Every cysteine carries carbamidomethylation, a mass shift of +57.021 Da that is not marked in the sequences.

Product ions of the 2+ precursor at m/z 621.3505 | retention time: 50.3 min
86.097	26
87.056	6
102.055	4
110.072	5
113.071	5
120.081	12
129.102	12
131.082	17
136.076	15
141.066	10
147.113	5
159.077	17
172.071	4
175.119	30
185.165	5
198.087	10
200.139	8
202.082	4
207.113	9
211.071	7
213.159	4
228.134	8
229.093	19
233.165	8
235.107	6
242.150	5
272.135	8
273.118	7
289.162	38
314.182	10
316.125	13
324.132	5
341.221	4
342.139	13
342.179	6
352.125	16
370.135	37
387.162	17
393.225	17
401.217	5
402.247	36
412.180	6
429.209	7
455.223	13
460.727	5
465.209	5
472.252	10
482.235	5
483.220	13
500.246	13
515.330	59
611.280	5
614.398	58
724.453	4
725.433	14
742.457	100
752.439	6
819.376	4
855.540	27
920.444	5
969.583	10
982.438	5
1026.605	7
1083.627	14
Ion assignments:
- 86.097: L/I immonium
- 87.056: N immonium
- 131.082: a2
- 141.066: b2-H2O
- 159.077: b2
- 172.071: internal GN
- 175.119: y1
- 185.165: internal VL-CO
- 198.087: b3-H2O
- 200.139: internal NI-CO
- 202.082: internal SGG
- 213.159: internal VL
- 228.134: internal NI
- 229.093: internal GGN
- 242.150: internal IQ
- 272.135: y2-NH3
- 273.118: b4
- 289.162: y2
- 316.125: internal SGGN
- 341.221: internal IQV
- 342.179: internal GGNI
- 370.135: b5-NH3
- 387.162: b5
- 402.247: y3
- 472.252: a6
- 482.235: b6-H2O
- 483.220: b6-NH3
- 500.246: b6
- 515.330: y4
- 611.280: b7-NH3
- 614.398: y5
- 725.433: y6-NH3
- 742.457: y6
- 855.540: y7
- 969.583: y8
- 1026.605: y9
- 1083.627: y10
Top hit: ASGGNIQVLINR, 0.99
Modified residues: none
Chemical formula: C52H92N18O17
Calculated monoisotopic mass: 1240.6888 Da
Mass error: -1.9 ppm
Share of listed intensity explained: 76%
Backbone bonds with an ion: 10 of 11
Order not fixed by the main ion series: A1-S2

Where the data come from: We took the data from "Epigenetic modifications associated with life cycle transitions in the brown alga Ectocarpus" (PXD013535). The specimen is from Ectocarpus siliculosus. The study surveys histone post-translational modifications in the brown alga Ectocarpus by mass spectrometry of gel-purified histones. It combines this census with ChIP-seq and RNA-seq of sporophyte and gametophyte generations to relate histone marks to generation-biased gene expression. The deposited runs are identification runs. Digestion: trypsin. Mass spectrometer: Q Exactive HF-X. Fragmentation method: HCD.